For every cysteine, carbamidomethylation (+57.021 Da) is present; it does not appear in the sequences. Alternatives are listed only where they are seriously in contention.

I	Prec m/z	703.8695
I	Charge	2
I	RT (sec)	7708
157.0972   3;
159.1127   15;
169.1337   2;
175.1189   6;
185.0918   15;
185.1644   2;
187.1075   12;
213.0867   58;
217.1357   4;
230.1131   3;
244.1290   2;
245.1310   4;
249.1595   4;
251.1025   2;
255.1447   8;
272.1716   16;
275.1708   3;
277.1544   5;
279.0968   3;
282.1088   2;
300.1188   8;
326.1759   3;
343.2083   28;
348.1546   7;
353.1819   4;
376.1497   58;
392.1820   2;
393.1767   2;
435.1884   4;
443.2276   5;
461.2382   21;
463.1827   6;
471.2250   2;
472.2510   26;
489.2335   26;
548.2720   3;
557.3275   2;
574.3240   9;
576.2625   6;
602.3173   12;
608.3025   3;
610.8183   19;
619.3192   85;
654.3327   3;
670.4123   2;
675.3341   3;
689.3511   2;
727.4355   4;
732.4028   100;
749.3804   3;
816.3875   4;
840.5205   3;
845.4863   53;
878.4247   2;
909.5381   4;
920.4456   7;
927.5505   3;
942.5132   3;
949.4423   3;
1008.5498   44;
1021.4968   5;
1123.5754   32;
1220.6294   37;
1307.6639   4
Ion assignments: 157.0972 is SP-CO internal, 159.1127 is a2, 175.1189 is y1, 185.0918 is SP internal, 187.1075 is b2, 213.0867 is PD internal, 249.1595 is YL-CO internal, 251.1025 is DY-CO internal, 255.1447 is y2-NH3, 272.1716 is y2, 277.1544 is YL internal, 279.0968 is DY internal, 282.1088 is SPD-H2O internal, 300.1188 is SPD internal, 343.2083 is y3, 348.1546 is FEA internal, 376.1497 is PDY internal, 392.1820 is DYL internal, 461.2382 is LFEA internal, 463.1827 is SPDY internal, 472.2510 is y4, 489.2335 is PDYL internal, 602.3173 is PDYLL internal, 610.8183 is y10 2+, 619.3192 is y5, 654.3327 is y11 2+, 675.3341 is b6, 732.4028 is y6, 749.3804 is PDYLLF internal, 845.4863 is y7, 1008.5498 is y8, 1123.5754 is y9, 1220.6294 is y10, 1307.6639 is y11
Hits: {"VSPDYLLFEAPR": "very high"}
Formula: C66H99N15O19; Precursor error: +0.2 ppm; Protein match: Ferredoxin oxidoreductase alpha subunit (forA1, O67254); Location: 20-31; Observed mass: 1405.724 Da; Cleavage: one end was not made by the enzyme

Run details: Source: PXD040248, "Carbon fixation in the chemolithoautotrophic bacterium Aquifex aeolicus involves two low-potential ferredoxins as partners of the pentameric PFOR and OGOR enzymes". The sample under study is from Aquifex aeolicus. Experimental condition: strain: VF5; material: cells; medium: SME mineral medium with thiosulfate under H2/CO2; time: late exponential phase; extract: total protein extract (5% SDS), S-Trap digestion. Digest: trypsin. Acquisition: HCD on Q Exactive.